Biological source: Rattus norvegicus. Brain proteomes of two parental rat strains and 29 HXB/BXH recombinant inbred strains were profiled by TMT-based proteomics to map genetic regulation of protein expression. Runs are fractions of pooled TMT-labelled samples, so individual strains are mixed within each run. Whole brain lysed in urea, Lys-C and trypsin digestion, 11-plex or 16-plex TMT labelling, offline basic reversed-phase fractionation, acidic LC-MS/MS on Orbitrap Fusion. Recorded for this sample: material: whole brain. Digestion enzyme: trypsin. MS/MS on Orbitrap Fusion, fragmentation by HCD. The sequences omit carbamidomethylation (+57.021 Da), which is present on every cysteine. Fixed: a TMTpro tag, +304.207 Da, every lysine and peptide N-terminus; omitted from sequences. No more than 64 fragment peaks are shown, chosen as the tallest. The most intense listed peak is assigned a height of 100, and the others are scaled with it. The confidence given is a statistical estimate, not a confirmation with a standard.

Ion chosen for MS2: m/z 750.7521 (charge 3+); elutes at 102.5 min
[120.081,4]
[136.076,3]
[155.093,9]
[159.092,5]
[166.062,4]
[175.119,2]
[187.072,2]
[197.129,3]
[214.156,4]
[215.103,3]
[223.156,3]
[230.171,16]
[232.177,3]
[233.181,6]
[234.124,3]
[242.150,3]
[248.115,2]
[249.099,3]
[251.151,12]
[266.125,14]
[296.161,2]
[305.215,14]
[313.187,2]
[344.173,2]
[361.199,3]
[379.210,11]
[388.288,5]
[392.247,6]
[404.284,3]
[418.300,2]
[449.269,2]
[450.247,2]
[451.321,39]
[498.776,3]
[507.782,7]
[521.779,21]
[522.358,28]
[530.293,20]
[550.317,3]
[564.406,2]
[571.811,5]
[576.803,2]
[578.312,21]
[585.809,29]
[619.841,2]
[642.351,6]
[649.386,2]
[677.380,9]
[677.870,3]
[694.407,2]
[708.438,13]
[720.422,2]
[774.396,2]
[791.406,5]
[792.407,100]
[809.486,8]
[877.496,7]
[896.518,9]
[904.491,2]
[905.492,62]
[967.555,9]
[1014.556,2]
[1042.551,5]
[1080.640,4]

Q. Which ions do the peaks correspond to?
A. 159.092 -> imm(W), 187.072 -> internal GE, 214.156 -> internal QL-CO, 215.103 -> internal VD, 223.156 -> internal LH-CO, 242.150 -> internal QL, 251.151 -> internal LH, 266.125 -> internal HQ, 305.215 -> whole tag, 313.187 -> internal QLA, 379.210 -> internal LHQ, 392.247 -> b1, 449.269 -> b2, 450.247 -> internal HQLA, 451.321 -> y1, 521.779 -> b7^2, 522.358 -> y2, 550.317 -> a3, 576.803 -> b8-H2O^2, 578.312 -> b3, 585.809 -> b8^2, 642.351 -> b9^2, 649.386 -> a4, 677.380 -> b4, 677.870 -> b10^2, 708.438 -> y3, 774.396 -> b5-H2O, 792.407 -> b5, 809.486 -> y4, 877.496 -> a6, 896.518 -> y5, 905.492 -> b6, 967.555 -> y6, 1014.556 -> a7, 1042.551 -> b7, 1080.640 -> y7

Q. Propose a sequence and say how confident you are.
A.
1. SGEVDLHQLASTWAK - 99%